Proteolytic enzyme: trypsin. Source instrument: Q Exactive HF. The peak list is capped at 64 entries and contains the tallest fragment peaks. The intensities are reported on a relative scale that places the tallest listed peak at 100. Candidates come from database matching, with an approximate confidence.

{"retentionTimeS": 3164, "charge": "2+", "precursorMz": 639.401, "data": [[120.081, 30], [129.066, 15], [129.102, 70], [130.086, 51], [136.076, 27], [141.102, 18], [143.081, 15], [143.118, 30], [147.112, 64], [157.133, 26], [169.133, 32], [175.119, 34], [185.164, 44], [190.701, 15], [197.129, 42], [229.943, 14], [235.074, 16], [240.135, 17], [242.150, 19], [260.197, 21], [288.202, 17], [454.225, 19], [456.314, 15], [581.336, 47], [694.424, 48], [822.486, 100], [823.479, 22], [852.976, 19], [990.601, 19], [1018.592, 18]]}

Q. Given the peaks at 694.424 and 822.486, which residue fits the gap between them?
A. The step is 128.062; glutamine (Q) has residue mass 128.059 and matches it.

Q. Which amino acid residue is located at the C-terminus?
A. Lysine, i.e. K.

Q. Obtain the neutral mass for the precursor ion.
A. Multiplying (m/z − 1.00728) by 2 gives a neutral mass of 1276.787 Da.

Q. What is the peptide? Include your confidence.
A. VIRPDIQPVIK (0.99)

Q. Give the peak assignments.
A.
147.112: y1 +K
260.197: y2 +I
456.314: y4 +PV
581.336: b5
694.424: b6 +I
822.486: b7 +Q
1018.592: b9 +PV
129.102: y1-H2O
130.086: y1-NH3
185.164: a2
990.601: a9
169.133: int. PV-CO
197.129: int. PV
242.150: int. IQ